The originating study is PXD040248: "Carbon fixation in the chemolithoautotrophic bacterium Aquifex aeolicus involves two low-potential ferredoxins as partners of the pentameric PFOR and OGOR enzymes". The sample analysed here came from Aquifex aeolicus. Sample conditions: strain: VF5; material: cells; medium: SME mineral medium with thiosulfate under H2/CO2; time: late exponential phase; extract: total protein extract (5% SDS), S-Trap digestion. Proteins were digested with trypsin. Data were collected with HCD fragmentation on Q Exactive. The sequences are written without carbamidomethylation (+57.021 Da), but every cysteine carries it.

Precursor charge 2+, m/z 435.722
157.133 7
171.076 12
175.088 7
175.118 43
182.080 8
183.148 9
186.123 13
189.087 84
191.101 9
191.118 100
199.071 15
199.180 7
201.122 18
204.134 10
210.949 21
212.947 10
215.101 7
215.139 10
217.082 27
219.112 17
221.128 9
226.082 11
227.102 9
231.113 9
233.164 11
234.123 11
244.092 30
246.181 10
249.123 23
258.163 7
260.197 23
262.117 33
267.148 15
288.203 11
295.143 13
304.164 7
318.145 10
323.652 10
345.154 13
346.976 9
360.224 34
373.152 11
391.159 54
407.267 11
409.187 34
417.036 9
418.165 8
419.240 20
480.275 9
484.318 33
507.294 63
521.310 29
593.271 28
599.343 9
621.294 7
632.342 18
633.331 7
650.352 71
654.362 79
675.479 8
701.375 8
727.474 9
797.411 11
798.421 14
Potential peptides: {"DTFFNVK": "90%"}
Modified residues: none
Theoretical neutral mass: 869.4283 Da
Explained intensity: 27%
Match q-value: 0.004
Protein match: TolC family protein (aq_1332, O67351)
Protein positions: 328-334
Protein's organism: Aquifex aeolicus
Annotation: 189.087 -> a(2); 199.071 -> b(2)-H2O; 217.082 -> b(2); 246.181 -> y(2); 360.224 -> y(3); 409.187 -> int FFN; 507.294 -> y(4); 654.362 -> y(5)